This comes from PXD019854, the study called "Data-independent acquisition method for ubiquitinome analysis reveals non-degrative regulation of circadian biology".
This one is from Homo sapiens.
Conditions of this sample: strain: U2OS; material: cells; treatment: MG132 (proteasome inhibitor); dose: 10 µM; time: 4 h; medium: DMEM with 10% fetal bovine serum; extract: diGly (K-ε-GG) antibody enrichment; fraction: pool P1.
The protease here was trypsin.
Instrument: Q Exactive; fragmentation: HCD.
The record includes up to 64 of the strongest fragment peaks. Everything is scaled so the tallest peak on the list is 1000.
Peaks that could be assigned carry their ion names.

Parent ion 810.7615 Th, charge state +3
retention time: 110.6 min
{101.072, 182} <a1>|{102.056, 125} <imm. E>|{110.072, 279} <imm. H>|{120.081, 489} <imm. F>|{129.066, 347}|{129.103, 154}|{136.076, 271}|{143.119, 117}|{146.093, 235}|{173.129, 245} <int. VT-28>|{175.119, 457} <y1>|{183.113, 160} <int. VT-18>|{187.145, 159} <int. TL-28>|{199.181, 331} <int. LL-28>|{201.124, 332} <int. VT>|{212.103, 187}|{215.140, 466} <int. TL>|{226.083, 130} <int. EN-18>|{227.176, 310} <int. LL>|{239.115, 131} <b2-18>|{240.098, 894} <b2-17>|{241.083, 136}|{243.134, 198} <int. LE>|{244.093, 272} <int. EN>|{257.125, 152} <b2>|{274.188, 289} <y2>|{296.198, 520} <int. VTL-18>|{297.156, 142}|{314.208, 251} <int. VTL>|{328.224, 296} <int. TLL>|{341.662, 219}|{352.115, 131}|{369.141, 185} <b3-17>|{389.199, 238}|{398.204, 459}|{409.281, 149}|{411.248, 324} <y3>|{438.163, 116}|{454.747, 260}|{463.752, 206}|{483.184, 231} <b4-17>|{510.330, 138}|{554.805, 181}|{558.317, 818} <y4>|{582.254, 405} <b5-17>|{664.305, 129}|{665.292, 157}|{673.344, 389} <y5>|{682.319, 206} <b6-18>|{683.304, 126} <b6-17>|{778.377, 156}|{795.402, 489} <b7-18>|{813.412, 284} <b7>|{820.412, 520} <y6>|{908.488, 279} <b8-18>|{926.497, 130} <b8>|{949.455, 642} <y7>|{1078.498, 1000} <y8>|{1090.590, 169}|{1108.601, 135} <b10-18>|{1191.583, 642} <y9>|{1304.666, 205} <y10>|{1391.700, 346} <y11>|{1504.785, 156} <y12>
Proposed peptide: QQENVTLLLSLLEEFDFHVR 0.99
Formula: C110H172N28O34; Precursor mass error: +1.5 ppm; Explained intensity: 77%; Bonds covered: 14 of 19; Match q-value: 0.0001; Measured neutral mass: 2429.263 Da; Order not fixed by the main ion series: E3-L7